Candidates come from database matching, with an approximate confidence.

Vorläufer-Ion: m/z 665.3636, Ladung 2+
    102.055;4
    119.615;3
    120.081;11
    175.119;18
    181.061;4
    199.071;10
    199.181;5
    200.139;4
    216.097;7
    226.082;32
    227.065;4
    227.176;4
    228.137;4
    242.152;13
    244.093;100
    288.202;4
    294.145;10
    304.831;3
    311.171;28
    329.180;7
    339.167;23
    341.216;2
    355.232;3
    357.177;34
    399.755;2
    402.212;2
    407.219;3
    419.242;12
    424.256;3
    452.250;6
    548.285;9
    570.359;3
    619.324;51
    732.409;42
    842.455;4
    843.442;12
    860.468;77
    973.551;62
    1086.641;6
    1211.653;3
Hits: {"ENIIQIAEMIR": "99%"}
Elemental formula: C57H100N16O18S; Mass error: +0.3 ppm; Backbone bonds with an ion: 9 of 10; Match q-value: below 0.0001; Protein: Putative formate dehydrogenase YrhE (yrhE, Q795Y4); Location: 533-543; Species: Bacillus subtilis; Residues the ladder does not order: E1-N2
Peak identities:
a1 102.06
y1 175.12
internal-II-CO 199.18
internal-NI-CO 200.14
a2 216.10
b2-H2O 226.08
b2-NH3 227.07
internal-II 227.18
internal-NI 228.14
internal-IQ 242.15
b2 244.09
y2 288.20
a3 329.18
b3-H2O 339.17
internal-NII 341.22
internal-IIQ 355.23
b3 357.18
y3 419.24
b4-H2O 452.25
y4 548.29
y5 619.32
y6 732.41
y7-H2O 842.46
y7-NH3 843.44
y7 860.47
y8 973.55
y9 1086.64

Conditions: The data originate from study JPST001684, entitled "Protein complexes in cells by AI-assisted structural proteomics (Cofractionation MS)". The specimen is from Bacillus subtilis subsp. subtilis str. 168. Experimental condition: strain: 168. Protease used: trypsin. The experiment used Q Exactive as its mass spectrometer.